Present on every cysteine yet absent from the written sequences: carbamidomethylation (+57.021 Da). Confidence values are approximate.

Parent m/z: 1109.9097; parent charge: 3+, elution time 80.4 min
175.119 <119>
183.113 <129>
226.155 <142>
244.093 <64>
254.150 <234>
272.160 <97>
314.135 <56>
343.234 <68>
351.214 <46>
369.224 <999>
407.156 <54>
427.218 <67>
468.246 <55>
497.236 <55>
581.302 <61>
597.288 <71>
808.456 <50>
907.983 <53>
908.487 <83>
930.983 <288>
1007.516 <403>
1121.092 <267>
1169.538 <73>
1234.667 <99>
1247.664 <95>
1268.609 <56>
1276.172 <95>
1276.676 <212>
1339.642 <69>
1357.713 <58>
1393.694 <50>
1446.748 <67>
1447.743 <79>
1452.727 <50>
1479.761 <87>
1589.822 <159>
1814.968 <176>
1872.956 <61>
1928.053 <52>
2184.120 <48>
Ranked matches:
1. VTAVNEYGPGVPTDIPKPVLASDPLSEPDPPR (0.90)
Mods: none
Monoisotopic mass: 3326.7034 Da
Share of listed intensity explained: 78%
Cleavages seen: 13 of 31
Source protein: Titin (Ttn, A2ASS6)
Location: 20561-20592
Protein's organism: Mus musculus
Measured neutral mass: 3326.707 Da
Stretches of unproven order: V1-A3, V4-E6, P9-V11, P12-D14, P16-K17, P18-V19, L20-D23, P24-E27, P28-D29
Peak assignments: y1+ = 175.119, b2-H2O+ = 183.113, internal-PK = 226.155, internal-NE = 244.093, b3-H2O+ = 254.150, b3+ = 272.160, internal-PTD = 314.135, y3-H2O+ = 351.214, y3+ = 369.224, internal-NEY = 407.156, internal-PTDI = 427.218, b5-NH3+ = 468.246, y5+ = 581.302, b6-NH3+ = 597.288, y17++ = 907.983, y17++ isotope = 908.487, y9+ = 1007.516, y21++ = 1121.092, y24++ = 1247.664, b13-NH3+ = 1268.609, y25++ = 1276.172, y25++ isotope = 1276.676, y26++ = 1357.713, y13+ = 1393.694, y15+ = 1589.822, y17+ = 1814.968, y18+ = 1928.053

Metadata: The origin of the sample is Mus musculus. The enzyme used for digestion was trypsin. Acquisition instrument: Q Exactive.